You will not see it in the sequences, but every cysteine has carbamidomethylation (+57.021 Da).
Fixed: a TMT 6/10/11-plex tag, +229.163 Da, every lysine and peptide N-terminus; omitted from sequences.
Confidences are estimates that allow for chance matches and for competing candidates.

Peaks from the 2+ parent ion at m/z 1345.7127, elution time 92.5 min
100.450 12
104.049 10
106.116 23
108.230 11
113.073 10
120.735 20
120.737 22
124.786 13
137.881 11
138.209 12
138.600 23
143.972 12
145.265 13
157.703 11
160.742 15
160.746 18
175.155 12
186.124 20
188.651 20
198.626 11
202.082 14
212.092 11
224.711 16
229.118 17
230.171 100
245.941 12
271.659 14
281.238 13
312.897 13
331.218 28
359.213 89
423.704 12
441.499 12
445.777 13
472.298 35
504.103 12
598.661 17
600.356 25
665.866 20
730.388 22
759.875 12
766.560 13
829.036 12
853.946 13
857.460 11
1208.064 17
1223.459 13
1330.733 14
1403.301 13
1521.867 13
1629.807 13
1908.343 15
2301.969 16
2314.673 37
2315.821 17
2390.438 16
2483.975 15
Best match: ELQEEKDEALSVLDSNVSNL
Probability correct: 60%
Measured neutral mass: 2689.411 Da
Assigned peaks: 229.118 = y2-NH3, 230.171 = whole tag, 331.218 = a1, 359.213 = b1, 472.298 = b2, 600.356 = b3, 857.460 = b11-NH3²⁺, 1330.733 = b7

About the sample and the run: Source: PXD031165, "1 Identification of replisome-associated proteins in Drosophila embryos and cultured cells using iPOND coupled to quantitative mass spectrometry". The sample material stems from Drosophila melanogaster. Protease used: trypsin. Acquired with HCD fragmentation.